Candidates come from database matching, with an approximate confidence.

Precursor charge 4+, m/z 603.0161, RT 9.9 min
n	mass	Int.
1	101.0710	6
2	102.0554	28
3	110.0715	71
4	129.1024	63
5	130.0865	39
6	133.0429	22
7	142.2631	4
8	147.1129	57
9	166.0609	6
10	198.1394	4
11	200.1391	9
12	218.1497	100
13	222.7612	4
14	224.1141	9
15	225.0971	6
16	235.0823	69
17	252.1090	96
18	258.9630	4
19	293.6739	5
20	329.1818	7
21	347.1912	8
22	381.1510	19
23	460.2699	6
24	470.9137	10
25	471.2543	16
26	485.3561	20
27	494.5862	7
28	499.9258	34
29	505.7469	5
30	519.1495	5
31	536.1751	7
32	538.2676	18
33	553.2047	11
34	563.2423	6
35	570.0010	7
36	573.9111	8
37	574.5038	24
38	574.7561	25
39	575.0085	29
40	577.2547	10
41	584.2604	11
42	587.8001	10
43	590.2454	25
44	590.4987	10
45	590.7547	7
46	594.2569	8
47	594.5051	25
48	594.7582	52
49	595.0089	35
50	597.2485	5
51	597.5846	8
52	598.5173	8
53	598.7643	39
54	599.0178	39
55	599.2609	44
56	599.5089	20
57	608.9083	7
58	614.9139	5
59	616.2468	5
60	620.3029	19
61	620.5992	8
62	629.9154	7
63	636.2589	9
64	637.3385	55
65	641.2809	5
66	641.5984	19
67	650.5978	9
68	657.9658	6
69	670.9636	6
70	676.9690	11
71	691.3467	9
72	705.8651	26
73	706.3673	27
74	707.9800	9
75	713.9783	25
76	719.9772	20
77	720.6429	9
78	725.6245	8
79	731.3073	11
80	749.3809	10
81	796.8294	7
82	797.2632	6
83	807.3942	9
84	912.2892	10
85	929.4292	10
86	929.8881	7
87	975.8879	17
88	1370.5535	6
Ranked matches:
- NHEGDEDDSHVRAQQAC(+57.02)IEAK (confidence 99%)
Molecular formula: C95H149N33O39S
Precursor error: -2.4 ppm
Explained intensity: 68%
Bond coverage: 16 of 20
Source protein: E3 ubiquitin-protein ligase CHIP (STUB1, Q9UNE7)
Species: Homo sapiens
Order not fixed by the main ion series: E6-D7, R12-Q15
What each peak is: 101.0710 = imm(Q) | 102.0554 = imm(E) | 110.0715 = imm(H) | 129.1024 = y1-H2O | 130.0865 = y1-NH3 | 133.0429 = imm(C(cam)) | 147.1129 = y1 | 200.1391 = y2-H2O | 218.1497 = y2 | 224.1141 = a2 | 225.0971 = internal SH | 235.0823 = b2-NH3 | 252.1090 = b2 | 329.1818 = y3-H2O | 347.1912 = y3 | 381.1510 = b3 | 460.2699 = y4 | 470.9137 = y12^3+ | 499.9258 = y13^3+ | 536.1751 = b5-NH3 | 538.2676 = y14^3+ | 553.2047 = b5 | 574.5038 = y20^4+ | 574.7561 = y20^4+ iso1 | 575.0085 = y20^4+ iso2 | 587.8001 = y10^2+ | 597.2485 = b16^3+ | 597.5846 = b16^3+ iso1 | 598.5173 = precursor-H2O^4+ | 598.7643 = precursor-NH3^4+ | 599.0178 = precursor-NH3^4+ iso1 | 620.3029 = y5 | 637.3385 = y11^2+ | 650.5978 = b17^3+ | 657.9658 = y17^3+ | 676.9690 = y18^3+ | 691.3467 = y6 | 705.8651 = y12^2+ | 706.3673 = y12^2+ iso1 | 719.9772 = y19^3+ | 731.3073 = b19^3+ | 749.3809 = y13^2+ | 797.2632 = b7 | 912.2892 = b8

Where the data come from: The sample is from Homo sapiens. Sample details: method: Q Exactive, LC-MS/MS. Protein cleavage by trypsin. Spectra were acquired by HCD fragmentation.